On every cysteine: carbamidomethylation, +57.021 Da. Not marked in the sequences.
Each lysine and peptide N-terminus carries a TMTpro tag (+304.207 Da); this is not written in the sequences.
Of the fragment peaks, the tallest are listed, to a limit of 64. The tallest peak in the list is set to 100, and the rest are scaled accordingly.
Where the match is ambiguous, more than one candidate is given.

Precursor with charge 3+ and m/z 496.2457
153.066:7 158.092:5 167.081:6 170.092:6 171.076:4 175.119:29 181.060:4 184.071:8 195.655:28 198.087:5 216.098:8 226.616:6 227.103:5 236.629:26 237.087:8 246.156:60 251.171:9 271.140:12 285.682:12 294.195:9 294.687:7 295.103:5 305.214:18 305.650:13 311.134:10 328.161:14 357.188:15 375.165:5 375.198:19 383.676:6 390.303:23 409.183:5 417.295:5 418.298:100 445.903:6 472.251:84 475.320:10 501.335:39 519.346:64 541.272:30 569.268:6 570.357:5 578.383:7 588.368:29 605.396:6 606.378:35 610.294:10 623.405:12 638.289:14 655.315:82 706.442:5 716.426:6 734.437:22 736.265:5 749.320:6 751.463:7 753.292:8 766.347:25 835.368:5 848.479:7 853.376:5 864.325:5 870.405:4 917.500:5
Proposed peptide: ITSQNS(+79.97)PEAR [almost certain, 99%]
Formula: C52[13C]7H101N16[15N]2O24P
Calculated monoisotopic mass: 1485.7149 Da
Share of listed intensity explained: 74%
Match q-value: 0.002
From protein: Transcription elongation factor A protein 1 (TCEA1, P23193)
Residues: 95-104
Taxon: Homo sapiens
Observed mass: 1485.715 Da
Termini: one end was not made by the enzyme
Assignments:
m/z 175.12: y(1)
m/z 246.16: y(2)
m/z 375.20: y(3)
m/z 472.25: y(4)
m/z 236.63: y(4)++
m/z 753.29: y(6)
m/z 418.30: b(1)
m/z 519.35: b(2)
m/z 606.38: b(3)
m/z 734.44: b(4)
m/z 848.48: b(5)
m/z 158.09: y(1)-NH3
m/z 357.19: y(3)-H2O
m/z 541.27: y(5)-H3PO4
m/z 271.14: y(5)-H3PO4++
m/z 655.32: y(6)-H3PO4
m/z 736.27: y(6)-NH3
m/z 328.16: y(6)-H3PO4++
m/z 864.33: y(7)-NH3
m/z 870.41: y(8)-H3PO4
m/z 501.34: b(2)-H2O
m/z 588.37: b(3)-H2O
m/z 716.43: b(4)-H2O
m/z 917.50: b(6)-H3PO4
m/z 390.30: a(1)
m/z 578.38: a(3)
m/z 706.44: a(4)
m/z 198.09: int SQ-H2O
m/z 216.10: int SQ
m/z 227.10: int PE
m/z 305.21: cleaved tag

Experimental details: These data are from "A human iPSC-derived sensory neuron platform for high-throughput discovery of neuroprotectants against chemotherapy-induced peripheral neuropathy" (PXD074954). Organism(s): Homo sapiens. Conditions of this sample: run type: fraction series; extract: Fe-NTA phosphopeptide enrichment; fraction: 2. Proteolysis: trypsin. Run on Orbitrap Ascend, fragmented with HCD.